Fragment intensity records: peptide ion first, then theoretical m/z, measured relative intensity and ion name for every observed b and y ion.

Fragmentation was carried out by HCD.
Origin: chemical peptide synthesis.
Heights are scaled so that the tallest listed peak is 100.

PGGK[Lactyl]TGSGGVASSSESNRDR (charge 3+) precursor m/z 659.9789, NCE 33
[783.859,100] = y16++
[940.938,74] = y19++
[733.335,73] = y15++
[912.428,32] = y18++
[412.219,24] = b4
[175.119,18] = y1
[883.917,15] = y17++
[704.824,13] = y14++
[155.081,11] = b2
[661.308,7] = y13++
[212.103,7] = b3

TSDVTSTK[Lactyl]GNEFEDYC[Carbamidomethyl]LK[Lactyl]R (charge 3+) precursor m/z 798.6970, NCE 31
[375.235,100] = y2
[175.119,98] = y1
[304.114,66] = b3
[488.319,51] = y3
[403.182,43] = b4
[189.087,27] = b2
[504.230,23] = b5
[1192.533,21] = b11
[892.426,14] = b8
[591.262,12] = b6
[1063.490,9] = b10
[596.770,8] = b11++
[751.833,6] = y11++
[926.440,6] = y6
[1468.644,5] = b13
[692.310,5] = b7
[949.447,4] = b9
[811.413,4] = y5
[1583.671,4] = b14
[1502.658,2] = y11
[953.886,1] = b16++
[244.663,1] = y3++

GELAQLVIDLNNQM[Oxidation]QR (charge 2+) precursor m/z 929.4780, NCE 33
[1147.552,100] = y9
[1034.468,74] = y8
[1246.621,71] = y10
[300.155,70] = b3
[175.119,46] = y1
[371.193,39] = b4
[919.441,38] = y7
[1359.705,35] = y11
[187.071,34] = b2
[806.357,28] = y6
[612.335,22] = b6
[1487.763,17] = y12
[692.314,16] = y5
[499.251,14] = b5
[450.213,13] = y3
[711.404,10] = b7
[303.178,8] = y2
[578.271,5] = y4
[824.488,4] = b8
[744.385,3] = y12++